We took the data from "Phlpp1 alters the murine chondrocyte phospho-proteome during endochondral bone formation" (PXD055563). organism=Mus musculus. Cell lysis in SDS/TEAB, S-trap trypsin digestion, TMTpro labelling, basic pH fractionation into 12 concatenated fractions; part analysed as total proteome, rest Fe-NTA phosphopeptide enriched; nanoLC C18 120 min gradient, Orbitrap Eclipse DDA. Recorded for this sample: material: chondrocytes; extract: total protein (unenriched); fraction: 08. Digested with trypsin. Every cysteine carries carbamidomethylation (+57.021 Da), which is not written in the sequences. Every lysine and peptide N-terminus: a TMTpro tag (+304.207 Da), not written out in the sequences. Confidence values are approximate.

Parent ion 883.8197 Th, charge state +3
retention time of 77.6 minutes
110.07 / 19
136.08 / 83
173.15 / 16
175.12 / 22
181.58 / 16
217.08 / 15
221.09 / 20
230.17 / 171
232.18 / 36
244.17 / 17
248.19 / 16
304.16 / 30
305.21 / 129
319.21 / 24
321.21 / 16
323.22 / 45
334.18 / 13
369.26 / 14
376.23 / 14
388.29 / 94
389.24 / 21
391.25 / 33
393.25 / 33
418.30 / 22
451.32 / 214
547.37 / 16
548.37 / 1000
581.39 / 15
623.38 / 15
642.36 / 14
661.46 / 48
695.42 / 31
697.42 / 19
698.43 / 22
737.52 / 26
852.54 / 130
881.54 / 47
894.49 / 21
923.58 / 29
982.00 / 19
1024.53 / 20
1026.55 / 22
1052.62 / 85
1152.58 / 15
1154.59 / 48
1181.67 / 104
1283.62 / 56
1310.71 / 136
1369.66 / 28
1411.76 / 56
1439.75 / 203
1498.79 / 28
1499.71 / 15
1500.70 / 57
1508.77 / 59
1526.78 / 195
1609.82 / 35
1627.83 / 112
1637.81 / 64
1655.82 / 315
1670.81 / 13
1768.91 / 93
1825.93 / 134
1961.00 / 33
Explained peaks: 451.32 y1 | 548.37 y2 | 661.46 y3 | 881.54 y5 | 737.52 b1 | 369.26 b1^2+ | 852.54 b2 | 923.58 b3 | 1052.62 b4 | 1181.67 b5 | 1310.71 b6 | 1439.75 b7 | 1526.78 b8 | 1655.82 b9 | 1768.91 b10 | 1825.93 b11 | 1508.77 b8-H2O | 1637.81 b9-H2O | 1411.76 a7 | 1498.79 a8 | 1627.83 a9 | 217.08 internal-ES | 221.09 internal-GY | 334.18 internal-LGY | 136.08 Imm-Y | 305.21 cleaved tag
Suggested sequence: KDAEEEESELGYIPK [0.99]
Modified residues: only the fixed ones
Protein: YLP motif-containing protein 1 (Ylpm1, Q9R0I7)
Species: Mus musculus
Neutral mass: 2648.437 Da